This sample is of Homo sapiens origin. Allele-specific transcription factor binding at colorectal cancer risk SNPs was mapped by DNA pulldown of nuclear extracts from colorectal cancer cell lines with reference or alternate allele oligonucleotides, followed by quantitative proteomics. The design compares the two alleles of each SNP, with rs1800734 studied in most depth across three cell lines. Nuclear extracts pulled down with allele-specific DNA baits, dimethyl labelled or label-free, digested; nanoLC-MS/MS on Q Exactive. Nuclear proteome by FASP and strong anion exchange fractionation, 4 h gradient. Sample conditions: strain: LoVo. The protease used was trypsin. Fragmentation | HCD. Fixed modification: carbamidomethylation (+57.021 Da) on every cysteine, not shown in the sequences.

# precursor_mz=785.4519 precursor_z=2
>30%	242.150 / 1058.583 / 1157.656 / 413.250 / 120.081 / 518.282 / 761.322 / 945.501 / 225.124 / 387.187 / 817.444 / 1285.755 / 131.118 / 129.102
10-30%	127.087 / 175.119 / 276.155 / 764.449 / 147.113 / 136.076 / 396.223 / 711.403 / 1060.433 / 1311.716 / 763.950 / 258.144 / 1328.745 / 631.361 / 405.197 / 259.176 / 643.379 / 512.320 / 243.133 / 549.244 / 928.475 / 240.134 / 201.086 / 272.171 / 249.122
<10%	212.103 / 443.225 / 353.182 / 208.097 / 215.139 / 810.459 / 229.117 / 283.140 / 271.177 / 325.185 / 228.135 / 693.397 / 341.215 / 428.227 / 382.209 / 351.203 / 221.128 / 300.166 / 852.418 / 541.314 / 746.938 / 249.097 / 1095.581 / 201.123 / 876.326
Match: (+43.01)-LQKVIQWLLEEK, moderate, 70%; or LQK(+43.01)VIQWLLEEK, very low, 30%
Positional isomers that this scan does not fully resolve.
Protein: Activating transcription factor 7-interacting protein 1 (ATF7IP, Q6VMQ6)
Position in protein: 595-606
Taxon: Homo sapiens
Measured neutral mass: 1568.889 Da
Assignments, assuming the first: 129.10 = a1, 147.11 = y1, 215.14 = internal LE-CO, 225.12 = internal LE-H2O, 242.15 = internal IQ, 243.13 = internal LE, 258.14 = y2-H2O, 276.16 = y2, 387.19 = y3-H2O, 396.22 = b3-NH3, 405.20 = y3, 413.25 = b3, 428.23 = internal IQW, 512.32 = b4, 518.28 = y4, 541.31 = internal IQWL, 631.36 = y5, 643.38 = y10++, 817.44 = y6, 928.48 = y7-NH3, 945.50 = y7, 1058.58 = y8, 1157.66 = y9, 1285.76 = y10